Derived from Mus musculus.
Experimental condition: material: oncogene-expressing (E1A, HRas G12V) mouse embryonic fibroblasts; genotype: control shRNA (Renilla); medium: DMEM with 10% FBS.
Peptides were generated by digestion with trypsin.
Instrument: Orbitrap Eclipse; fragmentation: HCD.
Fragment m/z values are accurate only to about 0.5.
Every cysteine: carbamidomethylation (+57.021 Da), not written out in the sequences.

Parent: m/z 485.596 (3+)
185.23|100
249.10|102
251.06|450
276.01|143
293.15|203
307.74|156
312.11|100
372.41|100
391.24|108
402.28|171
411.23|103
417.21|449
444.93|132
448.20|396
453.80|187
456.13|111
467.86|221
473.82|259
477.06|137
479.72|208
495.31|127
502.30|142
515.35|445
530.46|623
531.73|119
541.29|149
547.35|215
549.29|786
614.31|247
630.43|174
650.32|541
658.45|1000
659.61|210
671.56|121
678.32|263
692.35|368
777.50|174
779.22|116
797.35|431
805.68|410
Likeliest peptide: RLFLQFTTGTDR 99%
Mods: none | Chemical formula: C65H103N19O19 | Calculated mass: 1453.7678 Da | Backbone bonds with an ion: 7 of 11 | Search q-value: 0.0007 | Protein's organism: Mus musculus | Stretches of unproven order: R1-F3, T10-R12
Peak identities:
- y3, 391.24
- y4, 448.20
- y5, 549.29
- y6, 650.32
- y7, 797.35
- b3, 417.21
- b4, 530.46
- b5, 658.45
- b7++, 453.80
- b7-H2O++, 444.93
- b8-H2O++, 495.31
- a5, 630.43
- precursor-H2O+++, 479.72
- b5 isotope, 659.61